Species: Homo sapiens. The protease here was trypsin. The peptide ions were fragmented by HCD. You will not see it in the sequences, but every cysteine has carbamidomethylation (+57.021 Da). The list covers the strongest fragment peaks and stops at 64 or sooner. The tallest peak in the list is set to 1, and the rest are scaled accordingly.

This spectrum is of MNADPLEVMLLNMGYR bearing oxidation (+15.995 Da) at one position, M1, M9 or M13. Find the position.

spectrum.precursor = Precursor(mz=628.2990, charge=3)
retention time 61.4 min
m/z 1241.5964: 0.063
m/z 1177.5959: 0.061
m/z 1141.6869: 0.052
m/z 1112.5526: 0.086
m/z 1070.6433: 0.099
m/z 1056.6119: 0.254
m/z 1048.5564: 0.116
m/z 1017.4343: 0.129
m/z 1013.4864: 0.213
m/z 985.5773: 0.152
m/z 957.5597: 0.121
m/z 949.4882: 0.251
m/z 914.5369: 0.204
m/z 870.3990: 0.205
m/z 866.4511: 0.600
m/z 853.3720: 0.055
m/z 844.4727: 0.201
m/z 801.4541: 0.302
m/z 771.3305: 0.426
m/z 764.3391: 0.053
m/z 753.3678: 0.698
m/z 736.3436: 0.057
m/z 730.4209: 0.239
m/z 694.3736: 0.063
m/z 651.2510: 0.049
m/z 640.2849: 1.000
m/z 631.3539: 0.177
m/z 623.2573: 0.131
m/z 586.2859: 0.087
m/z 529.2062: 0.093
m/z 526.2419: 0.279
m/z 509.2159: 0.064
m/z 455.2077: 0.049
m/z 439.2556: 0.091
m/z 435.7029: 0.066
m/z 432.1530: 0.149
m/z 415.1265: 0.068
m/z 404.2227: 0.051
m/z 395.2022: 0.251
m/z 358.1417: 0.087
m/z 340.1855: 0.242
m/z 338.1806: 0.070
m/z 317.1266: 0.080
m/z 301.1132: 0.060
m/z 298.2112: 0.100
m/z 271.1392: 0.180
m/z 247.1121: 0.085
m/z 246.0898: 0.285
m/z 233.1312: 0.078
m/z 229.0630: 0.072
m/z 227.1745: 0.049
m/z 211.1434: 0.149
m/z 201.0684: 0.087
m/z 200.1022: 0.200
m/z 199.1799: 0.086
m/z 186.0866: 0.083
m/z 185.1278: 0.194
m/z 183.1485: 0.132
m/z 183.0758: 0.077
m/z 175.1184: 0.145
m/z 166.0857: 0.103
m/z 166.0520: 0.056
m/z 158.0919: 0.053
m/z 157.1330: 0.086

Evidence: y5 at 640.2849, y6 at 753.3678 and y7 at 866.4511. Fits M9. Does not fit M13. A modification at M9 accounts for b2 at 246.0898, b7 at 771.3305 and y8 at 1013.4864, whereas one at M1 does not. The modification sits at M9, so the peptide is MNADPLEVM(+15.99)LLNMGYR.

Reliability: 99%
Peak identities: y1-NH3 at 158.0919 | y1 at 175.1184 | internal PL-CO at 183.1485 | internal NA at 186.0866 | internal LL-CO at 199.1799 | internal PL at 211.1434 | internal LL at 227.1745 | b2-NH3 at 229.0630 | b2 at 246.0898 | internal VM(+15.99) at 247.1121 | internal NAD at 301.1132 | b3 at 317.1266 | y2 at 338.1806 | internal PLE at 340.1855 | y3 at 395.2022 | b4-NH3 at 415.1265 | b4 at 432.1530 | internal PLEV at 439.2556 | y4-NH3 at 509.2159 | y4 at 526.2419 | b5 at 529.2062 | internal PLEVM(+15.99) at 586.2859 | y5-NH3 at 623.2573 | y5 at 640.2849 | y6-NH3 at 736.3436 | y6 at 753.3678 | b7 at 771.3305 | b8-NH3 at 853.3720 | y7 at 866.4511 | b8 at 870.3990 | y8-CH4SO at 949.4882 | y8 at 1013.4864 | b9 at 1017.4343 | y9-CH4SO at 1048.5564 | y9 at 1112.5526 | y10-CH4SO at 1177.5959 | y10 at 1241.5964